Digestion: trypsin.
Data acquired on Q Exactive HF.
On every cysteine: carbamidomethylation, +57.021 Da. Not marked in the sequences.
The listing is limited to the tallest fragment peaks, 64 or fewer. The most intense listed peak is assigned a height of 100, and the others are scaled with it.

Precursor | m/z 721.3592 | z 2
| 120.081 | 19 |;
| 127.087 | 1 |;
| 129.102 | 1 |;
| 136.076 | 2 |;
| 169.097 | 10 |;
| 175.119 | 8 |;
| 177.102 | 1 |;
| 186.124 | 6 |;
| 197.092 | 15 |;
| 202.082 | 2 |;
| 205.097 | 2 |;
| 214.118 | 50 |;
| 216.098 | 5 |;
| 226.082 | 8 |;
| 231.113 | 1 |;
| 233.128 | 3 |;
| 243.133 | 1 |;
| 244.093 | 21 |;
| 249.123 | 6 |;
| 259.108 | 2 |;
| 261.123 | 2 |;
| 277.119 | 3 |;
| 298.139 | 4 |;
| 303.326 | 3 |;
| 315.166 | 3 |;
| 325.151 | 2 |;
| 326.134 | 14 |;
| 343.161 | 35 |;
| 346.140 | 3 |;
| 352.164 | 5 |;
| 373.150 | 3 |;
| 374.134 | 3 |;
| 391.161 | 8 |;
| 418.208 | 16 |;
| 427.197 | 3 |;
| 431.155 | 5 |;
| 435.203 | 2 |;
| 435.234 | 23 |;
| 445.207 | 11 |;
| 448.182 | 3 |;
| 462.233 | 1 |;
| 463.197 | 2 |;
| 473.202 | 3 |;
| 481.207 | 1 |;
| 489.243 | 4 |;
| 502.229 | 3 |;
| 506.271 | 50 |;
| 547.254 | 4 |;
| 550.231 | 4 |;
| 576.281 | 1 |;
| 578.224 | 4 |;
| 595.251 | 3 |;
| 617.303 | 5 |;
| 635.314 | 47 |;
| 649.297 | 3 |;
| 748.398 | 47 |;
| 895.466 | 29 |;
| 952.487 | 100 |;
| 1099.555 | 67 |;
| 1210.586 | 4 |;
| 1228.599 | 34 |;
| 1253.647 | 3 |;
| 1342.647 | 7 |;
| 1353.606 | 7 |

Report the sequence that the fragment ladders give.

The precursor's neutral mass is 1440.704 Da, given m/z 721.3592 and charge 2+.

Here is the y series, read from the C-terminus and starting from water plus a proton (19.018):
y1 175.119: +156.101 = R
y3 435.234: +260.115 = maybe L/I + M(+15.99), or P + Y; order not shown
y4 506.271: +71.037 = A
y5 635.314: +129.043 = E
y6 748.398: +113.084 = L/I
y7 895.466: +147.068 = F
y8 952.487: +57.021 = G
y9 1099.555: +147.068 = F
y10 1228.599: +129.044 = E
y11 1342.647: +114.048 = N
Difference between MH+ and the last y ion: 99.06 = V

Take a proton (1.007) as the start and read the b series from the N-terminus:
b2 214.118: +213.111 = maybe G + R, or N + V; order not shown
b3 343.161: +129.043 = E
b5 547.254: +204.093 = maybe F + G; order not shown

Combined: VNEFGFLEA<gap 260.115>R. These steps give only the mass of each gap. Any L could be I.

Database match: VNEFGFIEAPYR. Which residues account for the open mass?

PY accounts for the 260.115 gap (calc. 260.116).
Peptide mass: 1440.704 Da (calculated).

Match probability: 99%
Labelled peaks:
120.081  imm(F)
136.076  imm(Y)
169.097  internal AP
175.119  y1+
177.102  internal FG-CO
186.124  a2+
197.092  b2-NH3+
205.097  internal FG
214.118  b2+
216.098  internal NE-CO
226.082  internal NE-H2O
233.128  internal PY-CO
243.133  internal IE
244.093  internal NE
249.123  internal EF-CO
259.108  internal EF-H2O
261.123  internal PY
277.119  internal EF
298.139  internal EAP
315.166  a3+
325.151  b3-H2O+
326.134  b3-NH3+
343.161  b3+
352.164  internal FGF
373.150  internal NEF-H2O
391.161  internal NEF
418.208  y3-NH3+
435.234  y3+
448.182  internal NEFG
473.202  b4-NH3+
481.207  internal EFGF
489.243  y4-NH3+
506.271  y4+
547.254  b5+
617.303  y5-H2O+
635.314  y5+
748.398  y6+
895.466  y7+
952.487  y8+
1099.555  y9+
1210.586  y10-H2O+
1228.599  y10+
1342.647  y11+